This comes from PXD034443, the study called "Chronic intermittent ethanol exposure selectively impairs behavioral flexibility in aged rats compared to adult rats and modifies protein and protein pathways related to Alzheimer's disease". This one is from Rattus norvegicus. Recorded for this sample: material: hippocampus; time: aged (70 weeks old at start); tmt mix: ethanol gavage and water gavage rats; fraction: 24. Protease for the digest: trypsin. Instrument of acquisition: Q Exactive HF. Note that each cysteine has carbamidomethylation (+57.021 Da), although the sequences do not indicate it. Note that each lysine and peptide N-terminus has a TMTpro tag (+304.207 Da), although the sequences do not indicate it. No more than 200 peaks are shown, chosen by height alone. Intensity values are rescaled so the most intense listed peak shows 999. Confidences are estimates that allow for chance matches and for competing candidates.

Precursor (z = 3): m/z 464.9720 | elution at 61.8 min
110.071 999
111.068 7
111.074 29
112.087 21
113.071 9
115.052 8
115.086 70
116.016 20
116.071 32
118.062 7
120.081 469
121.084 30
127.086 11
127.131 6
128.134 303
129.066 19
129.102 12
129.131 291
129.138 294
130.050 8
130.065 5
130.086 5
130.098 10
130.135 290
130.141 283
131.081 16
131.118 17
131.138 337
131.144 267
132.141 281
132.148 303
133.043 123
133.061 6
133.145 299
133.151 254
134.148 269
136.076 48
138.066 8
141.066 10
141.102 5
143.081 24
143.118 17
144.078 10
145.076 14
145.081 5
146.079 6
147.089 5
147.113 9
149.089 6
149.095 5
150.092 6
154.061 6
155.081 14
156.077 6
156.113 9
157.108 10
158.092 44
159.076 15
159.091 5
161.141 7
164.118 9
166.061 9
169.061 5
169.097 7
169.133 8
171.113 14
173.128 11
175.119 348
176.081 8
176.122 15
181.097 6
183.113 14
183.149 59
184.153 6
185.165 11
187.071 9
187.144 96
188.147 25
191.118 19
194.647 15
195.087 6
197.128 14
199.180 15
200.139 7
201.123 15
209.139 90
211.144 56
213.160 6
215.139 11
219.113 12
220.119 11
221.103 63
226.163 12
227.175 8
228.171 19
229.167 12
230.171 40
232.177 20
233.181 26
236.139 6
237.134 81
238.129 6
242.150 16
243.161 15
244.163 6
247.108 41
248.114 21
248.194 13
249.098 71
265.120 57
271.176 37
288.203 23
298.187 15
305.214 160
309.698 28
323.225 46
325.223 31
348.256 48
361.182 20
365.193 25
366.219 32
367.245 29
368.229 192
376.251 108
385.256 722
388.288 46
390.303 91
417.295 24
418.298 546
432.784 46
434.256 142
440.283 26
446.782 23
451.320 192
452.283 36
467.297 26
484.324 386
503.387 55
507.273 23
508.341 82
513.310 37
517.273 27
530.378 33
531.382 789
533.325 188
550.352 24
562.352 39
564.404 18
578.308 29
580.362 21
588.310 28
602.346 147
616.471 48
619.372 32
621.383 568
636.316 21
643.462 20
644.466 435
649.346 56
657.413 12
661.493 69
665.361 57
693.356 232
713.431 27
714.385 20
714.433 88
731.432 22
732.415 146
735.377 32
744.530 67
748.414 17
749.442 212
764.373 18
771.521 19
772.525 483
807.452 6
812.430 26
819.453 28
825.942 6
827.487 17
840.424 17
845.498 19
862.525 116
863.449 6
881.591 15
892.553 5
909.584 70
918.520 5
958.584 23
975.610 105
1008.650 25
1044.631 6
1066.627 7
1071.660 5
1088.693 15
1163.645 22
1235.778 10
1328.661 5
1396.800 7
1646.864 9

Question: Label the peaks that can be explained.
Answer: y1 +R 175.119; y2 +L 288.203; y3 +P 385.256; y4 +V 484.324; y5 +H 621.383; y6 +Q 749.442; y7 +L 862.525; y8 +L 975.610; b1 +L 418.298; b2 +L 531.382; b3 +L 644.466; b4 +Q 772.525; b5 +H 909.584; b6 +V 1008.650; y1-H2O 157.108; y1-NH3 158.092; y2-NH3 271.176; y3-H2O 367.245; y3-NH3 368.229; y4-NH3 467.297; y6-NH3 732.415; y7-NH3 845.498; y8-NH3 958.584; b5-NH3 892.553; b5-NH3++ 446.782; a1 390.303; a2 503.387; a3 616.471; a4 744.530; a5 881.591; internal VP-CO 169.133; internal PL-CO 183.149; internal VP 197.128; internal LL-CO 199.180; internal HV-CO 209.139; internal PL 211.144; internal LL 227.175; internal HV 237.134; internal LQ 242.150; internal QHV 365.193; immonium H 110.071; immonium R-NH3 112.087; tag ion 305.214; reporter 127.131; reporter 128.134; reporter 129.131; reporter 129.138; reporter 130.135; reporter 130.141; reporter 131.138; reporter 131.144; reporter 132.141; reporter 132.148; reporter 133.145; reporter 133.151; reporter 134.148; immonium H M+1 111.074; y1 M+1 176.122; internal PL-CO M+1 184.153

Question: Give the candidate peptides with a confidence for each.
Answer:
1. LLLQHVPLR (confidence 0.99)